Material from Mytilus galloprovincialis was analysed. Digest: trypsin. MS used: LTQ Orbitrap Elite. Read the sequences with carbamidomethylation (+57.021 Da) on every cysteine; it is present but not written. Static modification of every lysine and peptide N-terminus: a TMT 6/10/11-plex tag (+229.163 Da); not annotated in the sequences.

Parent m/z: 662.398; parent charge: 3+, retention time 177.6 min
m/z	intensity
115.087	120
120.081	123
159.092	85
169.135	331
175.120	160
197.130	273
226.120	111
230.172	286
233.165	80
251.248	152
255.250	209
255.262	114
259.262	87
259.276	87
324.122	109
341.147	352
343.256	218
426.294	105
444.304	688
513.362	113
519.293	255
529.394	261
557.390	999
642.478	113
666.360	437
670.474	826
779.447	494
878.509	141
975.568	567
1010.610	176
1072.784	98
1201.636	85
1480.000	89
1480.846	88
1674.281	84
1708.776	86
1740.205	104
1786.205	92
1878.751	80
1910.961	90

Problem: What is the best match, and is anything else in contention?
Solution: LTILPQDPVLFSGSLR
Reliability: strong
Other candidates: ITIIPQDPVLFSGSLR (very weak)

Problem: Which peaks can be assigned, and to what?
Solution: 557.39 = b3 | 670.47 = b4 | 444.30 = b2 | 975.57 = y9 | 779.45 = y7 | 666.36 = y6 | 341.15 = int. PQD | 169.14 = int. PV-CO | 230.17 = cleaved tag | 197.13 = int. PV | 529.39 = a3 | 519.29 = y5 | 343.26 = b1 | 1010.61 = b7 | 175.12 = y1 | 878.51 = y8 | 120.08 = immonium F | 642.48 = a4 | 226.12 = int. PQ | 426.29 = b2-H2O | 1201.64 = y11-NH3

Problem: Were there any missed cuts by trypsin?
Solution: None were missed.

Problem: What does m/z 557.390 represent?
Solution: Assignment for m/z 557.390: b3, i.e. the first 3 residues (LTI), charge 1+.

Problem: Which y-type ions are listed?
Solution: y1, y5, y6, y7, y8 and y9.

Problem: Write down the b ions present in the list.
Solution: b1, b2, b3, b4 and b7.